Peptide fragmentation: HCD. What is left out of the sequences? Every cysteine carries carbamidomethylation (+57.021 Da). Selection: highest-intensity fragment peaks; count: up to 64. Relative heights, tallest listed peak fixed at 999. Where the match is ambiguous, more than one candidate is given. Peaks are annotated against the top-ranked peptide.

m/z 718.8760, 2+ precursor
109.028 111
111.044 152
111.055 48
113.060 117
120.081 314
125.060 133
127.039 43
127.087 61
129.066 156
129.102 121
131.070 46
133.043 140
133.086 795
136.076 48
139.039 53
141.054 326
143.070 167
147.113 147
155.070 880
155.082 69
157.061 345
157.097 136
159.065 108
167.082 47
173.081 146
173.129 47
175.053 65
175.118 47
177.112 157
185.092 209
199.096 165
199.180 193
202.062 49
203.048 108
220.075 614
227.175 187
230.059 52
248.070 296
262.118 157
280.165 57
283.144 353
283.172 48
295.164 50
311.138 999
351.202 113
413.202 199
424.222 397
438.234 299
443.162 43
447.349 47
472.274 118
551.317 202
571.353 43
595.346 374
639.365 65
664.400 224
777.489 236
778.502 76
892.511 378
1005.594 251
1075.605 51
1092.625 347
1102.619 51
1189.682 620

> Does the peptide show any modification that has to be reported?
No, nothing to report.

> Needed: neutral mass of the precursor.
1435.737 Da, where the mass equals 2 times (m/z − 1.00728).

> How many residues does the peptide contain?
The peptide has 13 residues.

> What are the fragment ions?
{"imm F": 120.081, "y1-18": 129.102, "a1": 133.043, "y1": 147.113, "a2": 220.075, "b2-18": 230.059, "b2": 248.070, "y3": 351.202, "int(PSLD)": 413.202, "y4": 438.234, "y5": 551.317, "y11^2+": 595.346, "y6": 664.400, "y7": 777.489, "y8": 892.511, "y9": 1005.594, "y10-17": 1075.605, "y10": 1092.625, "y11": 1189.682}

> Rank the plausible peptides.
CSPSLDLLLSGFK, 0.99